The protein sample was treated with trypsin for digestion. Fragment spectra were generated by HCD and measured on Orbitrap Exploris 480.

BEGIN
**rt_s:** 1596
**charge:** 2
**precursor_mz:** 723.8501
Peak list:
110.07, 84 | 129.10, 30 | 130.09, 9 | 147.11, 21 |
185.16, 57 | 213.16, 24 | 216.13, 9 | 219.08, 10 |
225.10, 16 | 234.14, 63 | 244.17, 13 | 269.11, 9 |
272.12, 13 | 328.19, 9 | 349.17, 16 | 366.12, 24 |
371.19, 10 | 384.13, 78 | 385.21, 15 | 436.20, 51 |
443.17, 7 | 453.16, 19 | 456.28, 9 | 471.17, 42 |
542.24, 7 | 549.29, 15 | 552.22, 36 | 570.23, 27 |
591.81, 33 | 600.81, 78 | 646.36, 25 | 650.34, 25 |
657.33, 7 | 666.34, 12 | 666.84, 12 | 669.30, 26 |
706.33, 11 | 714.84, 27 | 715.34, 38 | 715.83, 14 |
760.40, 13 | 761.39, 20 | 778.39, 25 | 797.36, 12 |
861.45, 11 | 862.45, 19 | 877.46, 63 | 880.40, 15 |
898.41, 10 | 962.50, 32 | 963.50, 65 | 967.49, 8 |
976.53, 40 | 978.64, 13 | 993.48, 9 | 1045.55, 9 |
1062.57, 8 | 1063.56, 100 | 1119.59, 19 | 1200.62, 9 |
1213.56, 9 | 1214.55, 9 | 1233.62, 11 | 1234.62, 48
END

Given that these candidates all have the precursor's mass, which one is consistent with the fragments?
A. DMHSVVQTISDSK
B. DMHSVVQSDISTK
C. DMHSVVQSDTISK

It is A, DMHSVVQTISDSK. The counts of b and y ions that match are 20 for A, 14 for B and 16 for C.

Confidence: almost certain
Fragment annotation: 110.07 is immonium H; 129.10 is y1-H2O+; 130.09 is y1-NH3+; 147.11 is y1+; 216.13 is y2-H2O+; 219.08 is a2+; 225.10 is internal HS; 234.14 is y2+; 269.11 is internal MH; 349.17 is y3+; 366.12 is b3-H2O+; 384.13 is b3+; 436.20 is y4+; 443.17 is a4+; 453.16 is b4-H2O+; 471.17 is b4+; 542.24 is a5+; 549.29 is y5+; 552.22 is b5-H2O+; 570.23 is b5+; 591.81 is y11-H2O++; 600.81 is y11++; 650.34 is y6+; 657.33 is y12-H2O++; 666.34 is y12++; 666.84 is y12++ iso1; 669.30 is b6+; 714.84 is p-H2O++; 715.34 is p-H2O++ iso1; 778.39 is y7+; 797.36 is b7+; 877.46 is y8+; 880.40 is b8-H2O+; 898.41 is b8+; 976.53 is y9+; 993.48 is b9-H2O+; 1045.55 is y10-H2O+; 1063.56 is y10+; 1200.62 is y11+; 1213.56 is b11+